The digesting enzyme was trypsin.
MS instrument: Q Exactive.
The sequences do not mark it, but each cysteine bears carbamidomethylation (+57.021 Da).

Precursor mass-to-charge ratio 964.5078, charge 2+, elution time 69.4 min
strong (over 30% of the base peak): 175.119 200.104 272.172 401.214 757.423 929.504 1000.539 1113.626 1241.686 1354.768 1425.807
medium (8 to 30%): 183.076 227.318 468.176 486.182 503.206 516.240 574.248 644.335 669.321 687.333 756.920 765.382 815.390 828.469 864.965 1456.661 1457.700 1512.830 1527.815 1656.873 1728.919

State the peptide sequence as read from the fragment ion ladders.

The neutral mass is 1927.001 Da for the 2+ precursor at m/z 964.5078.

We read the y series from the C-terminus, starting from water plus a proton (19.018):
y1 175.119: +156.101 = R
y2 272.172: +97.053 = P
y3 401.214: +129.042 = E
y4 516.240: +115.026 = D
y5 644.335: +128.095 = K
y6 757.423: +113.088 = L/I
y7 828.469: +71.046 = A
y8 929.504: +101.035 = T
y9 1000.539: +71.035 = A
y10 1113.626: +113.087 = L/I
y11 1241.686: +128.060 = Q
y12 1354.768: +113.082 = L/I
y13 1425.807: +71.039 = A
y14 1512.830: +87.023 = S
y16 1728.919: +216.089 = tentatively D + T, or E + S, order unknown
Beyond the last y ion, up to the whole peptide (MH+): 199.09 = tentatively A + Q, order unknown

b fragments, read from the N-terminus, starting with one proton (1.007):
b2 200.104: +199.097 = tentatively A + Q, order unknown
b? 503.206: +303.102 = an unresolved gap
b? 574.248: +71.042 = A
b? 687.333: +113.085 = L/I
b? 815.390: +128.057 = Q
b? 1527.815: +712.425 = an unresolved gap
b? 1656.873: +129.058 = E
Taking water and the last b ion from MH+ leaves 253.12 = an unresolved gap

Reading, N- to C-terminus: <gap 199.097><gap 216.089>SALQLATALKDEPR (unresolved stretches are given as masses). I and L are not distinguished.

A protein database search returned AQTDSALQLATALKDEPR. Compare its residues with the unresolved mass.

- AQ: calculated 199.096, observed 199.097
- TD: calculated 216.075, observed 216.089
Its calculated mass is 1927.001 Da, and the precursor gives 1927.001.

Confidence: firm, 99%
Peak labels: 175.119 -> y1; 183.076 -> b2-NH3; 200.104 -> b2; 272.172 -> y2; 401.214 -> y3; 486.182 -> b5-NH3; 503.206 -> b5; 516.240 -> y4; 574.248 -> b6; 644.335 -> y5; 669.321 -> b7-H2O; 687.333 -> b7; 756.920 -> y14^2; 757.423 -> y6; 815.390 -> b8; 828.469 -> y7; 864.965 -> y16^2; 929.504 -> y8; 1000.539 -> y9; 1113.626 -> y10; 1241.686 -> y11; 1354.768 -> y12; 1425.807 -> y13; 1512.830 -> y14; 1527.815 -> b15; 1656.873 -> b16; 1728.919 -> y16